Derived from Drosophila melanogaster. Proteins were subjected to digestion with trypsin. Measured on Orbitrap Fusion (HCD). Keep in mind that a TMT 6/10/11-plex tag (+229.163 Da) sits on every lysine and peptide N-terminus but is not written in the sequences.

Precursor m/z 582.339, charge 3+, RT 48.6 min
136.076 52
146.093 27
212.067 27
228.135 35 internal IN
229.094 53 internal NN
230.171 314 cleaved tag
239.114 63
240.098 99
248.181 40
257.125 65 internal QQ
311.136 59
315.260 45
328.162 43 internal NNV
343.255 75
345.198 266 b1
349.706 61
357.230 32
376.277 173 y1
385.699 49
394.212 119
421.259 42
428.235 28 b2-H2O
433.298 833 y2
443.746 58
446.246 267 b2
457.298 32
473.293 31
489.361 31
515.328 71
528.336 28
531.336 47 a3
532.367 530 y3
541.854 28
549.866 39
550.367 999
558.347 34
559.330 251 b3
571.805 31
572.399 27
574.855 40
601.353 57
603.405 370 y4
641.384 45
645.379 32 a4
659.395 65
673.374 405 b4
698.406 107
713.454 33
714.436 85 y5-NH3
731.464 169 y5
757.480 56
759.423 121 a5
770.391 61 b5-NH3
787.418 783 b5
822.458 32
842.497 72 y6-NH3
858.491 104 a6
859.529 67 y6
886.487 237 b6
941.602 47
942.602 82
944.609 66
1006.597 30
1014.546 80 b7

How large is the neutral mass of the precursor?
1743.995 Da; that is (m/z − 1.00728) times 3.

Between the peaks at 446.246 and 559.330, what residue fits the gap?
A residue mass of 113.084, that of leucine or isoleucine (L/I), matches the observed gap of 113.084.

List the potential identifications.
1. DTINNVQQAVGK (high)

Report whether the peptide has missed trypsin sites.
Missed cleavages: none.

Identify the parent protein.
Glycogen [starch] synthase (Glys, Q9VFC8), residues 422 to 433.

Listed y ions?
y1, y2, y3, y4, y5 and y6.